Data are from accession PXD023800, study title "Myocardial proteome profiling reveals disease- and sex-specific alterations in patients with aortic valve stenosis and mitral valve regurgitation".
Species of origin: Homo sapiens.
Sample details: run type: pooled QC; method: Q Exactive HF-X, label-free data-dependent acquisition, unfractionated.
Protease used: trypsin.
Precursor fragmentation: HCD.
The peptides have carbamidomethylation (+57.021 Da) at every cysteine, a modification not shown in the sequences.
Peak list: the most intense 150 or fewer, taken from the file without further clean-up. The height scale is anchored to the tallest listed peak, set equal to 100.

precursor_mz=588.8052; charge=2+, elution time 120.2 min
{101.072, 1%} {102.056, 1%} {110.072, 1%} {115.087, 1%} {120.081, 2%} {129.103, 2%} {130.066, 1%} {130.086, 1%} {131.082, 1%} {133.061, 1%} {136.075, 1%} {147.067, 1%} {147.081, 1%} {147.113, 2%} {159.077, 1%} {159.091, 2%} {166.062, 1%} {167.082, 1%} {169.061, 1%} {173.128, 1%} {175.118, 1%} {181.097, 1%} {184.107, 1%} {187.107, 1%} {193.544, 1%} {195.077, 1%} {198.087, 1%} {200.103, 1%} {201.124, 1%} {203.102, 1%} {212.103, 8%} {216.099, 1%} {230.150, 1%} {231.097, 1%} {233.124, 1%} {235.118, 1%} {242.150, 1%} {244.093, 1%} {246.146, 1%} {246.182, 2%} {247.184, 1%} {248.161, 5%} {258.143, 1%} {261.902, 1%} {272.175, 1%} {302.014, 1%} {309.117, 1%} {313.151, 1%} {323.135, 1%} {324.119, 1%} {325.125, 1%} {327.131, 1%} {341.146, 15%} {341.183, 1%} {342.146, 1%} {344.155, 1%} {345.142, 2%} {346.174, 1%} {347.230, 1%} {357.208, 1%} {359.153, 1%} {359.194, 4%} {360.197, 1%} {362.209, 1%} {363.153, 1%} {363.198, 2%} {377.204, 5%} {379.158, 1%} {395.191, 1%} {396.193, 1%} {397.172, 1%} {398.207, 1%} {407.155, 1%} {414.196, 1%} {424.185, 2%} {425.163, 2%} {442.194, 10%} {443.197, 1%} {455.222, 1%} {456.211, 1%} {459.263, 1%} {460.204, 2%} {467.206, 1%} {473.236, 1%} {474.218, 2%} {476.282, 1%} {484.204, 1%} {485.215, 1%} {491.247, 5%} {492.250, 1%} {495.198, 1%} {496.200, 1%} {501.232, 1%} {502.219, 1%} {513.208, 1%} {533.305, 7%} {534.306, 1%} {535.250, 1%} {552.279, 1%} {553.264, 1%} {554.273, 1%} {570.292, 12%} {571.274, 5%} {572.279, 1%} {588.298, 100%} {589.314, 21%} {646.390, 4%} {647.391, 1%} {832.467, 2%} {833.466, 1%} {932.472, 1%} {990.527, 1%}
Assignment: EGGTWLGISTR, 0.99
PTMs: none; Calculated monoisotopic mass: 1175.5935 Da; Intensity explained: 11%; Bond coverage: 8 of 10; Neutral mass: 1175.596 Da; Residues the ladder does not order: E1-G2, S9-T10
Marked peaks: a1 = 102.056, a2 = 159.077, W immonium = 159.091, b2-H2O = 169.061, y1 = 175.118, a3 = 216.099, b3 = 244.093, b4-H2O = 327.131, b4 = 345.142, y3-NH3 = 346.174, y3 = 363.198, y4-NH3 = 459.263, y4 = 476.282, b5-H2O = 513.208, y5 = 533.305, y5 M+1 = 534.306, y6 = 646.390, y6 M+1 = 647.391, y7 = 832.467, y7 M+1 = 833.466, y9 = 990.527